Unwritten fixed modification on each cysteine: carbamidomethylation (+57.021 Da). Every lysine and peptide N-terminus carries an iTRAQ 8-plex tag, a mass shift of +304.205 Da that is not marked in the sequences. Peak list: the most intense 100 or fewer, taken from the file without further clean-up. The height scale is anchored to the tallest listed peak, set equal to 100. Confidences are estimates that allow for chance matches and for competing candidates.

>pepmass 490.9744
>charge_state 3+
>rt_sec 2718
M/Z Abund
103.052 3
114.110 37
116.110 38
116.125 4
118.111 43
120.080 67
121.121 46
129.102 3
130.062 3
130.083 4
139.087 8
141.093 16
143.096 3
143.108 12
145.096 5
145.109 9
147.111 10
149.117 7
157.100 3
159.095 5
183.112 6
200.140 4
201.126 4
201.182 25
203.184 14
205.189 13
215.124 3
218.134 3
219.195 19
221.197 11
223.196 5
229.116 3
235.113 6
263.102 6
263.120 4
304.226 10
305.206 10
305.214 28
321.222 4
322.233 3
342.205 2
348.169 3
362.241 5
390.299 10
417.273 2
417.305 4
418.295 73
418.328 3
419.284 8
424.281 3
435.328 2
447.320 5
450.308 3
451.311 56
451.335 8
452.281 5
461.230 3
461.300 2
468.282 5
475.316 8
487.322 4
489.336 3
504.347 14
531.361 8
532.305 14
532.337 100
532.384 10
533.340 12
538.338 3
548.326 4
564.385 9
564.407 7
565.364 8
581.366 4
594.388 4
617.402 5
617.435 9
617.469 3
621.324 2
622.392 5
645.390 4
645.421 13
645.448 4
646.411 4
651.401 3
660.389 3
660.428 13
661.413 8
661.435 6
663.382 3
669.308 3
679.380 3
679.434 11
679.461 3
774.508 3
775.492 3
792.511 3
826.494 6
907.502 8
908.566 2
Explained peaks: b2 532.337, b1 418.295, y1 451.311, reporter ion 121.121, reporter ion 118.111, reporter ion 116.110, reporter ion 114.110, whole tag 305.214, a2 504.347, b3 645.421, b2 isotope 533.340, y3 679.434, a1 390.299, a3 617.435, b5 907.502, y3-H2O 661.413, y2 564.407, y4 826.494
Proposed peptide: LNIFDLK
Confidence in the match: 0.99
Modifications: only the fixed ones
Formula: C55[13C]14H115N15[15N]2O17
Backbone bonds with an ion: 6 of 6
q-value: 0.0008
Species: Felis catus
Observed mass: 1469.901 Da

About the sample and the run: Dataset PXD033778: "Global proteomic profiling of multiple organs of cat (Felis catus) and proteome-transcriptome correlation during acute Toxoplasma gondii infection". The sample material stems from Felis catus. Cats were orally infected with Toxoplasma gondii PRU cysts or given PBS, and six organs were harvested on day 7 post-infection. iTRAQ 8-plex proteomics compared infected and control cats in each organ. Sample conditions: time: 7 days post-infection. The proteins underwent trypsin digestion. Spectra were acquired on TripleTOF 5600.